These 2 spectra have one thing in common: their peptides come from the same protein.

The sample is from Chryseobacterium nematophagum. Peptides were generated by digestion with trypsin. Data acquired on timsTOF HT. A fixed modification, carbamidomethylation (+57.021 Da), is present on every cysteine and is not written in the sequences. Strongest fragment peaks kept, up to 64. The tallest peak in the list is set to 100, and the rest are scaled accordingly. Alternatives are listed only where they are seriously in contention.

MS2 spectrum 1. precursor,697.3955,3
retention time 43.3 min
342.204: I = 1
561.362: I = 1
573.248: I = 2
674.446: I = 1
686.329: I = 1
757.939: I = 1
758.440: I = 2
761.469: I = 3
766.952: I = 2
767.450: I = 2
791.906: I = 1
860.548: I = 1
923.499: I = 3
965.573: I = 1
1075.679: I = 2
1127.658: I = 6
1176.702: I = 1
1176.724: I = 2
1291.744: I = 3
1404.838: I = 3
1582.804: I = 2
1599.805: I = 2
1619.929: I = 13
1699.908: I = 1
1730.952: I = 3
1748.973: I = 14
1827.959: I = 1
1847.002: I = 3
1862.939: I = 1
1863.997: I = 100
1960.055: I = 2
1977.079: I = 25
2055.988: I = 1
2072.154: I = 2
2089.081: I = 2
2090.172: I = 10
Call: IIDESQLDTSKVSILTTVK - 99%
Fragment matches: 342.204 [b3], 561.362 [y5], 674.446 [y6], 757.939 [y14-H2O++], 758.440 [y14-NH3++], 766.952 [y14++], 767.450 [y14++ isotope], 860.548 [y8], 923.499 [y17-H2O++], 1075.679 [y10], 1176.724 [y11], 1291.744 [y12], 1404.838 [y13], 1619.929 [y15], 1730.952 [y16-H2O], 1748.973 [y16], 1827.959 [b17-NH3], 1863.997 [y17], 1960.055 [y18-NH3], 1977.079 [y18], 2090.172 [p]

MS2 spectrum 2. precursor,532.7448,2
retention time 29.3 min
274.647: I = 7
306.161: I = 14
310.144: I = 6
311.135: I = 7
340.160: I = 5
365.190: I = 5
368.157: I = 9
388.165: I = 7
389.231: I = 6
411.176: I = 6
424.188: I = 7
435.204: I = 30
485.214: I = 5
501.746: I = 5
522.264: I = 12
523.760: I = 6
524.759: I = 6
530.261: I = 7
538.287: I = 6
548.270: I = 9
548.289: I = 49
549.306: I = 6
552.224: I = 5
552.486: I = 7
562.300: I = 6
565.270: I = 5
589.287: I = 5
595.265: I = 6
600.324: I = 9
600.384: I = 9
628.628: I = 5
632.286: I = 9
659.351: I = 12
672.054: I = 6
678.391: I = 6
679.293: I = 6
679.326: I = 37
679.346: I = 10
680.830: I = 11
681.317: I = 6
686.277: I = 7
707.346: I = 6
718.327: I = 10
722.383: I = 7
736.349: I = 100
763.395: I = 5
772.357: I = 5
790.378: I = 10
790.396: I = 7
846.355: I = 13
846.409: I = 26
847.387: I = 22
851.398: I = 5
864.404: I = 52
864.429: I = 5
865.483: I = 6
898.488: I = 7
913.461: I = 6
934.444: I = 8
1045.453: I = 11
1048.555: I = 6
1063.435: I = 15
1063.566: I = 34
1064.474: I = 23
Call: EAQGMLEMR - 99%
Fragment matches: 274.647 [y4++], 306.161 [y2], 311.135 [b3-H2O], 368.157 [b4-H2O], 388.165 [internal AQGM], 424.188 [y7-NH3++], 435.204 [y3], 548.289 [y4], 679.326 [y5], 736.349 [y6], 846.409 [y7-H2O], 847.387 [y7-NH3], 864.404 [y7]

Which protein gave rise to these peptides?
Transcription elongation factor GreA (greA, A0A3M7LEQ0).

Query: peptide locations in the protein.
EAQGMLEMR (52-60), IIDESQLDTSKVSILTTVK (73-91).

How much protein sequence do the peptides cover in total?
Together they cover 28 out of 156 residues (18%).